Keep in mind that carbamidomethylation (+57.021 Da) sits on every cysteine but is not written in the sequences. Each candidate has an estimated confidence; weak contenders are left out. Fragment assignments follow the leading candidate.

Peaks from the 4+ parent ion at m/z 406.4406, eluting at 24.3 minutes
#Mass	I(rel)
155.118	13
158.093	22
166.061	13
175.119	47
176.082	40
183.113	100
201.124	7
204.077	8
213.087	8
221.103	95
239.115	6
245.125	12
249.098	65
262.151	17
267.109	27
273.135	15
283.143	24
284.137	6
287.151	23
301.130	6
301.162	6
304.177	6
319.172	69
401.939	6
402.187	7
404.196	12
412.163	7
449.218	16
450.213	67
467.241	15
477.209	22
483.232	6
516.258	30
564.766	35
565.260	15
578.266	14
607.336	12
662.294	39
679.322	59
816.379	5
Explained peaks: 158.093 = y1-NH3; 175.119 = y1; 201.124 = a2; 245.125 = y2-NH3; 262.151 = y2; 301.162 = y3-H2O; 319.172 = y3; 401.939 = parent-H2O 4+; 402.187 = parent-NH3 4+; 450.213 = y4; 467.241 = YFR internal; 477.209 = b4-H2O; 483.232 = y8 2+; 516.258 = FRPD internal; 564.766 = y9 2+; 578.266 = b9-H2O 2+; 662.294 = y6
Leading candidate: EVEHYFRPDMGSR (confidence 0.99)
PTMs: none
Monoisotopic mass: 1621.7307 Da
Matched intensity: 42%
From protein: Collagen alpha-6(VI) chain (COL6A6, A6NMZ7)
Taxon: Homo sapiens
Precursor neutral mass: 1621.733 Da
Stretches of unproven order: E1-H4, F6-R7, P8-D9

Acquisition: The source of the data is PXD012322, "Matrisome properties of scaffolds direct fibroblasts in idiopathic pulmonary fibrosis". Origin (species): Homo sapiens. The sample: clinical group: healthy. The protease used was trypsin. Instrument = Q Exactive; fragmentation = HCD.